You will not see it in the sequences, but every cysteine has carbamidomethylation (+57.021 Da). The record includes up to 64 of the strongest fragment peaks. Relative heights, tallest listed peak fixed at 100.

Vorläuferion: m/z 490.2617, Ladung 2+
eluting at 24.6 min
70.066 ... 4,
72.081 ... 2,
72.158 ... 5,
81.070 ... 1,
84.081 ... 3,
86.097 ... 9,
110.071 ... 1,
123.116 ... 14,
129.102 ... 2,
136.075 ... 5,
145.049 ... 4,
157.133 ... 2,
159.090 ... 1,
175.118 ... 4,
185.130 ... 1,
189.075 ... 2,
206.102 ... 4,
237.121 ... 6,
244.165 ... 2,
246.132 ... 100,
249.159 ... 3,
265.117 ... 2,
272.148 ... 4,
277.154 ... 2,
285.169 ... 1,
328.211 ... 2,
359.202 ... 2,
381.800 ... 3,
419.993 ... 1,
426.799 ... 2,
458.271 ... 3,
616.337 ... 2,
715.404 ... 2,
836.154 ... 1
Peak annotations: y(1) at 175.118 | y(6) at 616.337 | y(7) at 715.404 | b(2) at 265.117 | a(2) at 237.121 | imm. V at 72.081 | imm. Y at 136.075
Best candidate: TYVAVEAAR (90%)
Modifications: none
Formula: C43H70N12O14
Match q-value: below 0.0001
Species: Nitrospira moscoviensis
Neutral mass: 978.509 Da
Residues the ladder does not order: T1-Y2, A4-A8

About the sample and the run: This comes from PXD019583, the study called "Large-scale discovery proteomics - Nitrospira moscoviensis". This one is from Nitrospira moscoviensis. Conditions of this sample: run type: fraction series; strain: M-1; genome: NZ_CP011801.1; material: cells; medium: NOB mineral salts medium with nitrite; setting: membrane bioreactor, steady state; extract: soluble protein fraction, high pH reversed-phase fractionated; fraction: high pH fraction 8. Cleavage enzyme: trypsin. The instrument was Q Exactive.